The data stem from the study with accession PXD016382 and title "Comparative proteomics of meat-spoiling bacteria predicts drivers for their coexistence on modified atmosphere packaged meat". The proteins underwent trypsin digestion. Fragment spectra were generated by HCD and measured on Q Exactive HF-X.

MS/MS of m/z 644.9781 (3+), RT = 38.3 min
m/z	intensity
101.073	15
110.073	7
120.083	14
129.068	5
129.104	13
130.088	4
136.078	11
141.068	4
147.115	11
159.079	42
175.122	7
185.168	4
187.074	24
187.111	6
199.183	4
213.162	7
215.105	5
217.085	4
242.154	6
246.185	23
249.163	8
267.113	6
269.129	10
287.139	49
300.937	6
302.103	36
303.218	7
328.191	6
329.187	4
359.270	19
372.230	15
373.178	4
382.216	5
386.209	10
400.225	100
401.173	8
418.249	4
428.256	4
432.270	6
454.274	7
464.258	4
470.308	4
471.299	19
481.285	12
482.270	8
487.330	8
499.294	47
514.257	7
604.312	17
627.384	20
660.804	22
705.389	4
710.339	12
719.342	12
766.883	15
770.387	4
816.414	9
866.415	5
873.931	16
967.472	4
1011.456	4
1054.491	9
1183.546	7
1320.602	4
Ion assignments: {"y1": 147.115, "y2": 303.218, "y3": 418.249, "y5": 604.312, "y6": 719.342, "y7": 866.415, "y9": 1054.491, "y10": 1183.546, "y11": 1320.602, "y11(2+)": 660.804, "y12(2+)": 710.339, "y13(2+)": 766.883, "y14(2+)": 816.414, "y15(2+)": 873.931, "b2": 187.074, "b3": 302.103, "b4": 401.173, "b5": 514.257, "y1-H2O": 129.104, "y1-NH3": 130.088, "a2": 159.079, "a4": 373.178, "internal VL-CO": 185.168, "internal DV-CO": 187.111, "internal VL": 213.162, "internal DV": 215.105, "internal ES": 217.085, "internal HE": 267.113, "internal DVL": 328.191, "imm. H": 110.073, "imm. F": 120.083}
Likeliest peptide: DADVLVHESTFDGEDRK
How sure: 0.99
Modifications: none
Elemental formula: C81H125N23O32
Precursor error: +13.6 ppm
Share of listed intensity explained: 43%
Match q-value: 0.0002
Organism: Carnobacterium divergens
Measured neutral mass: 1931.912 Da
Order taken from the database: D1-A2, S9-T10, G13-E14